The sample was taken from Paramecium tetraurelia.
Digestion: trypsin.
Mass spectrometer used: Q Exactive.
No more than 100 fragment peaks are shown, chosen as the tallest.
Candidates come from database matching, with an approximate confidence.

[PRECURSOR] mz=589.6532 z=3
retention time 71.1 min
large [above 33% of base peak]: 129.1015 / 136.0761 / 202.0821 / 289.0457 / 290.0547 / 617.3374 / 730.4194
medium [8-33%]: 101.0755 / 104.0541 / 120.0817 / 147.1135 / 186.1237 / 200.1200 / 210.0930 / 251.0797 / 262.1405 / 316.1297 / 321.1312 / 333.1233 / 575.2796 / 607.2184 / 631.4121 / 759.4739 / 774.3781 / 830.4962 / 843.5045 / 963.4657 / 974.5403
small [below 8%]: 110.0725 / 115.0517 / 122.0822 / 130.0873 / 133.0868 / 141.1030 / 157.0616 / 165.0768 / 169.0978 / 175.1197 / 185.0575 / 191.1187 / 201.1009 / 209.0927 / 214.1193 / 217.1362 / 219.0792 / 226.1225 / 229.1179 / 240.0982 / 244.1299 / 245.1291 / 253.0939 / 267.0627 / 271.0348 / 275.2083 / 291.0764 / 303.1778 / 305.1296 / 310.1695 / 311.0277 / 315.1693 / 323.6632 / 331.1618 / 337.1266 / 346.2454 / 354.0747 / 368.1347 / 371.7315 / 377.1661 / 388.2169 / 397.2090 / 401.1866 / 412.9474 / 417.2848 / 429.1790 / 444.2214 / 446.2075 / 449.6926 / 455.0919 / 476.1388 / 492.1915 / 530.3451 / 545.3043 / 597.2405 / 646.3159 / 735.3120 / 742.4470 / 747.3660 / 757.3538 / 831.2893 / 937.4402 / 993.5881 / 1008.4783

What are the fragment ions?
147.1135 y1 | 275.2083 y2 | 346.2454 y3 | 417.2848 y4 | 631.4121 y6 | 759.4739 y7 | 331.1618 b3 | 575.2796 b5 | 646.3159 b6 | 323.6632 b6²⁺ | 774.3781 b7 | 937.4402 b8 | 1008.4783 b9 | 129.1015 y1-H2O | 130.0873 y1-NH3 | 742.4470 y7-NH3 | 371.7315 y7-NH3²⁺ | 757.3538 b7-NH3 | 444.2214 int. PFAQ | 120.0817 immonium F | 136.0761 immonium Y

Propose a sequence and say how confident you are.
KSDPFAQYAQTIAAKK
Confidence in the match: 99%
Also possible: none in contention

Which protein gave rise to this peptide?
KOW domain-containing protein (GSPATT00017281001, A0DIQ7), residues 260 to 275; it is shared, with other genes numbering 1.

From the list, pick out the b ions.
b3, b5, b6, b7, b8 and b9.

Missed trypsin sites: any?
n = 2; after K1 and K15.